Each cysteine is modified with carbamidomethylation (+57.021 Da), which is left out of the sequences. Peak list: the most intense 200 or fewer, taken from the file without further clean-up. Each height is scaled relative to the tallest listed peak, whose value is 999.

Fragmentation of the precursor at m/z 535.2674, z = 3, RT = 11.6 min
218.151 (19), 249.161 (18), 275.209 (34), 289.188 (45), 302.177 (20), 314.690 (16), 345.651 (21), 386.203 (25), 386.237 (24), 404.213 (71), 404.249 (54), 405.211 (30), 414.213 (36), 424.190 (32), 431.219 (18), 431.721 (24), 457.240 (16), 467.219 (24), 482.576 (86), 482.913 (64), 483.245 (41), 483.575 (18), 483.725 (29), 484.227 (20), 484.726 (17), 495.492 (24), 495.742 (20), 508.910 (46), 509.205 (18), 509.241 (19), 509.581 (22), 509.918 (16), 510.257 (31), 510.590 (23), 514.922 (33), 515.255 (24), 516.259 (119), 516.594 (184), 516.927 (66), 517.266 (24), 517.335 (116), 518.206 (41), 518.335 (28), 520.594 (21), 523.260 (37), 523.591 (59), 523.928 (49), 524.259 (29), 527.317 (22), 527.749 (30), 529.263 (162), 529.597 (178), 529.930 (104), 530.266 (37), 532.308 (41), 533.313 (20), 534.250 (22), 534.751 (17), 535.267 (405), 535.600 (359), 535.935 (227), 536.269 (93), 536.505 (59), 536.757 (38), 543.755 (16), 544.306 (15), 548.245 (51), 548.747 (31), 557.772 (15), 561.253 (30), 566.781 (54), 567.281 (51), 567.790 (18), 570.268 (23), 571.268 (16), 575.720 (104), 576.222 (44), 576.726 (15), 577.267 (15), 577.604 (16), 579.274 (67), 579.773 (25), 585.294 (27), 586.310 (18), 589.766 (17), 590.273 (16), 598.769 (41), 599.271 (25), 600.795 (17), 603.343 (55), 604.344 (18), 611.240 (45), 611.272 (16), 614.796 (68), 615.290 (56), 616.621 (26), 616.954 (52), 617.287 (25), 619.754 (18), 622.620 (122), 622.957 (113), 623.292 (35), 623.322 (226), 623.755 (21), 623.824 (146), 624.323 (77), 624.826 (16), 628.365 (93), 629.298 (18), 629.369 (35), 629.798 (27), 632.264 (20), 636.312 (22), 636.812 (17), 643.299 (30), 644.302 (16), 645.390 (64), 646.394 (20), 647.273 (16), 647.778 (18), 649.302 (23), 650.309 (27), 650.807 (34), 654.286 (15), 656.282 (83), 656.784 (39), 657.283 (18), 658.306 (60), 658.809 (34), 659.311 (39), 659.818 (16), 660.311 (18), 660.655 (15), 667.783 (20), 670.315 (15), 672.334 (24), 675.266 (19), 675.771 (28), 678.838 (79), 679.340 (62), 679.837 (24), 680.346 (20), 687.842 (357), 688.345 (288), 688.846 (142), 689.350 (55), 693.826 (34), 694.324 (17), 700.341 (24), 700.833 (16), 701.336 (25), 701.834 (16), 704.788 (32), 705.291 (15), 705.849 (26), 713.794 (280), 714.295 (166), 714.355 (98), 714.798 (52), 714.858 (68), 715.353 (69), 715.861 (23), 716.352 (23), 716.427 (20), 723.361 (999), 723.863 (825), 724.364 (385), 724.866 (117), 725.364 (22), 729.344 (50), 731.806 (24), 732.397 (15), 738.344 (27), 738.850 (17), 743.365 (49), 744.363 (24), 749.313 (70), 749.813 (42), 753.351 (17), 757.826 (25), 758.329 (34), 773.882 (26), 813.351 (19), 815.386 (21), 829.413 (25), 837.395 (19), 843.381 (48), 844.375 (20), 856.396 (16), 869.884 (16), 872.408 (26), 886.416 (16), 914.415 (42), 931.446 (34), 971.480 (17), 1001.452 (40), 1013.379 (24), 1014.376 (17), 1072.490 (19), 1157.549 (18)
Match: GTAEIRDEEAKDAAK (99%)
Modifications: none
Precursor error: -2.8 ppm
Matched intensity: 61%
Cleavages seen: 13 of 14
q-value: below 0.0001
Precursor neutral mass: 1602.780 Da
Residues whose order the peaks leave open: R6-D7
Assignments: 218.151 is y2, 289.188 is y3, 302.177 is y6^2, 386.203 is y4-H2O, 404.213 is y4, 431.219 is y8^2, 482.576 is y13^3, 482.913 is y13^3 13C, 483.245 is y13^3 13C2, 516.259 is y14^3, 516.594 is y14^3 13C, 516.927 is y14^3 13C2, 517.266 is y14^3 13C3, 527.749 is b10-H2O^2, 529.263 is prec-H2O^3, 529.597 is prec-NH3^3, 529.930 is prec-NH3^3 13C, 530.266 is prec-NH3^3 13C2, 532.308 is y5, 533.313 is y5 13C, 535.267 is prec^3, 535.600 is prec^3 13C, 535.935 is prec^3 13C2, 536.269 is prec^3 13C3, 557.772 is y10-H2O^2, 566.781 is y10^2, 567.281 is y10^2 13C, 586.310 is y6-NH3, 600.795 is b11^2, 603.343 is y6, 604.344 is y6 13C, 623.322 is y11^2, 623.824 is y11^2 13C, 624.323 is y11^2 13C2, 624.826 is y11^2 13C3, 649.302 is b12-H2O^2, 658.306 is b12^2, 658.809 is b12^2 13C, 659.311 is b12^2 13C2, 659.818 is b12^2 13C3, 678.838 is y12-H2O^2, 679.340 is y12-H2O^2 13C, 679.837 is y12-H2O^2 13C2, 687.842 is y12^2, 688.345 is y12^2 13C, 688.846 is y12^2 13C2, 689.350 is y12^2 13C3, 693.826 is b13^2, 694.324 is b13^2 13C, 714.355 is y13-H2O^2, 714.858 is y13-H2O^2 13C, 715.353 is y13-H2O^2 13C2, 715.861 is y13-H2O^2 13C3, 723.361 is y13^2, 723.863 is y13^2 13C, 724.364 is y13^2 13C2, 724.866 is y13^2 13C3, 729.344 is b14^2, 743.365 is b7, 744.363 is b7 13C, 773.882 is y14^2, 872.408 is b8, 1001.452 is b9, 1072.490 is b10
Further peaks fit a co-eluting peptide: YLHSQAHEETDDAQIEKK (4+), giving 404.249 is y3, 414.213 is b3, 517.335 is y4, 629.298 is b5, 645.390 is y5, 700.341 is b6, 716.427 is y6, 837.395 is b7

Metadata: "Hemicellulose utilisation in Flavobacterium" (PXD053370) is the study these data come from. The sample was taken from Flavobacterium sp. F52. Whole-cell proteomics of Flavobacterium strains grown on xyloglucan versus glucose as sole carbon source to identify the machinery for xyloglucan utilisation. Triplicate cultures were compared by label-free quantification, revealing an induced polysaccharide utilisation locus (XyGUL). Conditions of this sample: strain: DSM2064 (UW101); material: whole cells; medium: minimal A medium with xyloglucan. Proteins were cut into peptides with trypsin. Instrument | Orbitrap Fusion.